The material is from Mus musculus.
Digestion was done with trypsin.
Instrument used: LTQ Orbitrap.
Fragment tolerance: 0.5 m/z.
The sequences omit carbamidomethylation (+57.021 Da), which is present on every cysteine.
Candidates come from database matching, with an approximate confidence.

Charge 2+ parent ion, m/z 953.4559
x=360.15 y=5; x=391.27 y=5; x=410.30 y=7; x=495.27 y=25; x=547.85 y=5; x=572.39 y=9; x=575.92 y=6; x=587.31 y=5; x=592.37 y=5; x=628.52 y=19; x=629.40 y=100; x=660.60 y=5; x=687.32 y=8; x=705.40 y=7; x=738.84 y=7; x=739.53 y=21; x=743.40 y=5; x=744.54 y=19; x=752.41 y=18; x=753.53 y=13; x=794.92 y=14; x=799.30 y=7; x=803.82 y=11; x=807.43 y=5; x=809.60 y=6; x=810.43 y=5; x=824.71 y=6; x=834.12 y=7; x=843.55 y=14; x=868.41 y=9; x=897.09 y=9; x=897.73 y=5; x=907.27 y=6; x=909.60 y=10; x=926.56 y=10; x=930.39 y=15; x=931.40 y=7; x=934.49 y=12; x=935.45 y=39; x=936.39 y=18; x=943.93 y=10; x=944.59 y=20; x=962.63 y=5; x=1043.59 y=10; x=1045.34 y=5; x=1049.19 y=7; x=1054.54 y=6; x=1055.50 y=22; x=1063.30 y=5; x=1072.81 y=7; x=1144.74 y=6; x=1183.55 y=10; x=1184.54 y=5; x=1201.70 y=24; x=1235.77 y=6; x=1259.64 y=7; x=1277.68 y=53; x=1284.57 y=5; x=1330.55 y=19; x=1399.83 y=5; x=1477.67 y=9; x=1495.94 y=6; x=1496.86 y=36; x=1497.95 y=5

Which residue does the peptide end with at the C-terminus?
Lysine (K).

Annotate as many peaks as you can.
ion	m/z
y3	410.30
y4	572.39
y5	629.40
b6-H2O	687.32
b6	705.40
y12²⁺	739.53
y6	744.54
y13-H2O²⁺	794.92
y7	843.55
y14²⁺ or b15-H2O²⁺	868.41
y15²⁺	897.09
y8-H2O	926.56
a8	934.49
y8	944.59
b8	962.63
y9-H2O	1054.54
b10-H2O	1144.74
y10	1201.70
b11-H2O	1259.64
b11	1277.68
y12	1477.67
b13	1496.86
b13 isotope	1497.95

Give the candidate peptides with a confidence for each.
IGEEFEEQTVDGR[+6.0201]PCK[+6.0201] - 0.99

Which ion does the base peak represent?
m/z 629.40 is labelled y5, which refers to the last 5 residues (GRPCK), charge 1+.

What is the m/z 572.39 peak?
At m/z 572.39 the ion is y4, which denotes the last 4 residues (RPCK), charge 1+.

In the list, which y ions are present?
y3, y4, y5, y6, y7, y8, y10, y12 and y15.

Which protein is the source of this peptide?
Cellular retinoic acid-binding protein 2 (Crabp2, P22935), residues 68 to 83.